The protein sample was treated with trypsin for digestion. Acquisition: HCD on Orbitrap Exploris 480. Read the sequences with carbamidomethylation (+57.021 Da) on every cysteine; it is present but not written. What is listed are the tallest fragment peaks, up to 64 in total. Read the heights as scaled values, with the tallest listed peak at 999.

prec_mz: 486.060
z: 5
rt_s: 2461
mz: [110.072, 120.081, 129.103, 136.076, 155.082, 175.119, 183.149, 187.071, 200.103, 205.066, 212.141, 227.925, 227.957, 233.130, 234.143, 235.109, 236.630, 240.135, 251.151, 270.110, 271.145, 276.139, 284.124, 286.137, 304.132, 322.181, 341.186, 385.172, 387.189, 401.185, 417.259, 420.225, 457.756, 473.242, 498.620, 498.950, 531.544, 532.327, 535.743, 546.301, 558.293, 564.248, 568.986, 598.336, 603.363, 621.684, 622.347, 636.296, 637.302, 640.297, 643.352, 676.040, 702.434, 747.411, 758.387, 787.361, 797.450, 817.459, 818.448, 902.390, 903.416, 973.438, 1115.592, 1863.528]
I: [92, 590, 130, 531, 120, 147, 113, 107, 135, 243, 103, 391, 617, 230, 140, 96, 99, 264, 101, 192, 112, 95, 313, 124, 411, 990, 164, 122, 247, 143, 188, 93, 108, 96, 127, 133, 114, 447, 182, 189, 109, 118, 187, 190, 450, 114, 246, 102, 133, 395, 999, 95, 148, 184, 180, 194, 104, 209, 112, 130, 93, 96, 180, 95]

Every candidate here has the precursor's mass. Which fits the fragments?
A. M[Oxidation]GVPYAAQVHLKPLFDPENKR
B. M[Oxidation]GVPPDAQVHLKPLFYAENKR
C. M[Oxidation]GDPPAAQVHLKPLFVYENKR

Final answer: A, M[Oxidation]GVPYAAQVHLKPLFDPENKR. b and y ions matched: 17 for A, 7 for B and 4 for C.

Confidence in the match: 0.99
Assigned peaks: [(110.072, "imm. H"), (120.081, "imm. F"), (136.076, "imm. Y"), (175.119, "y1"), (200.103, "int. AQ"), (205.066, "b2"), (235.109, "int. YA"), (240.135, "b3-CH4SO"), (251.151, "int. HL"), (276.139, "a3"), (304.132, "b3"), (322.181, "y5^2"), (401.185, "b4"), (417.259, "y3"), (473.242, "int. PLFD"), (498.620, "y12^3"), (498.950, "y12^3 iso1"), (546.301, "y4"), (558.293, "y9^2"), (564.248, "b5"), (621.684, "y16^3"), (622.347, "y10^2"), (643.352, "y5"), (676.040, "y17^3"), (747.411, "y12^2"), (758.387, "y6"), (1115.592, "y9")]